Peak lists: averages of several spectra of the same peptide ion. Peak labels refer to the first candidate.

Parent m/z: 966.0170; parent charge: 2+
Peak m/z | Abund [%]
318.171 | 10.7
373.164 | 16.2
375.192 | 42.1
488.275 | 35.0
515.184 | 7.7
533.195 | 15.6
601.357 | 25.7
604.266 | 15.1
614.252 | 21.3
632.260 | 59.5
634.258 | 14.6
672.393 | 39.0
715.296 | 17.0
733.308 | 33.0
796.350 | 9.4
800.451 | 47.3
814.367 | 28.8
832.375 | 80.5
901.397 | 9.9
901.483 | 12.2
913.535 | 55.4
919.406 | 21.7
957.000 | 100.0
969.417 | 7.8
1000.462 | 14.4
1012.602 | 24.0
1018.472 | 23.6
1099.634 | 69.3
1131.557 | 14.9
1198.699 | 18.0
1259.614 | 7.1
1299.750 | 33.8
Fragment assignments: y4 at 318.171 | y5 at 375.192 | y6 at 488.275 | y7 at 601.357 | y8 at 672.393 | y9 at 800.451 | y10 at 913.535 | y11 at 1012.602 | y12 at 1099.634 | y13 at 1198.699 | y14 at 1299.750 | y18^2+ at 901.483 | b3 at 373.164 | b4 at 533.195 | b5 at 632.260 | b6 at 733.308 | b7 at 832.375 | b8 at 919.406 | b9 at 1018.472 | b10 at 1131.557 | b11 at 1259.614 | b4-H2O at 515.184 | b5-H2O at 614.252 | b6-H2O at 715.296 | b7-H2O at 814.367 | b8-H2O at 901.397 | b9-H2O at 1000.462 | a5 at 604.266 | p-H2O^2+ at 957.000
Top candidate: EKDC[Carbamidomethyl]VTVSVLQALLGGGGK
ID confidence: high, 99%
Also possible: none
PTMs: carbamidomethylation on C4; Formula: C82H143N23O28S; Calculated monoisotopic mass: 1930.0194 Da; Bond coverage: 14 of 18

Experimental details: The sample was sourced from Zea mays. Peptide fragmentation: CID.